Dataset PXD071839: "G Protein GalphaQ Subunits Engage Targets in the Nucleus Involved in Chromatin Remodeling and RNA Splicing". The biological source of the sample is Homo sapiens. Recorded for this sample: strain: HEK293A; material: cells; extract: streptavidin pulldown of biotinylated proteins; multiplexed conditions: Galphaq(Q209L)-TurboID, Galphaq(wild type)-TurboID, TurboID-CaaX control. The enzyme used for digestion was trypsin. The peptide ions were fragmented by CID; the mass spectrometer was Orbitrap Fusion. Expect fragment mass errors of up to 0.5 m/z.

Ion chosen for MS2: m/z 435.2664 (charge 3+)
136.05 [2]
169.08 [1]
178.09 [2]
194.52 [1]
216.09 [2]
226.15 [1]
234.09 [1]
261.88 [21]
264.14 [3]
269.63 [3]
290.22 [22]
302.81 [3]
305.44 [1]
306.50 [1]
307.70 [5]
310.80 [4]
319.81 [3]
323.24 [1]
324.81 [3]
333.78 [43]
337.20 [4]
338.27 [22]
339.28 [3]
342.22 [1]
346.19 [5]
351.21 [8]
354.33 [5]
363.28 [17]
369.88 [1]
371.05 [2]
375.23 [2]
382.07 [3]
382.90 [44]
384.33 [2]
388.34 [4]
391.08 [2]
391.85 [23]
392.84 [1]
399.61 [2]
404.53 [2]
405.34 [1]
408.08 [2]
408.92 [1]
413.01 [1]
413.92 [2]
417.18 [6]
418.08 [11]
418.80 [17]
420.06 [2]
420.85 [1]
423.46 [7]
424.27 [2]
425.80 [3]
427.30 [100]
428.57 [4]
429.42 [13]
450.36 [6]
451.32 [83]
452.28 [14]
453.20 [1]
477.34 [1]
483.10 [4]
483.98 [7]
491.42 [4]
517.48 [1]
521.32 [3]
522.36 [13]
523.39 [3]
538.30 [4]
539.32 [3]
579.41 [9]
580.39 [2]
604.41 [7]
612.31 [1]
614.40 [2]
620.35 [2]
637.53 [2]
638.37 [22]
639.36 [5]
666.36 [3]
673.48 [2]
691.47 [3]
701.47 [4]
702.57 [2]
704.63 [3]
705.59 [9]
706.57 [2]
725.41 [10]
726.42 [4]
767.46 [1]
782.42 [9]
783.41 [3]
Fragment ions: [(261.88, "y2²⁺"), (290.22, "y3²⁺"), (333.78, "y4²⁺"), (363.28, "b4²⁺"), (382.90, "b5-H2O²⁺ or y5²⁺"), (391.85, "b5²⁺"), (429.42, "parent-H2O³⁺"), (451.32, "y1"), (521.32, "b2-H2O"), (522.36, "y2"), (523.39, "y2+i"), (579.41, "y3"), (580.39, "y3+i"), (638.37, "b3"), (639.36, "b3+i"), (666.36, "y4"), (725.41, "b4"), (726.42, "b4+i"), (782.42, "b5"), (783.41, "b5+i")]
Suggested sequence: (tmtpro)-FSVSGAK(tmtpro)
Confidence: near certain, 99%
Other possibilities: -
Modifications: a TMTpro tag on the N-terminus and a TMTpro tag on K7 | Intensity explained: 50% | Bond coverage: 4 of 6 | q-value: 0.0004 | Measured neutral mass: 1302.777 Da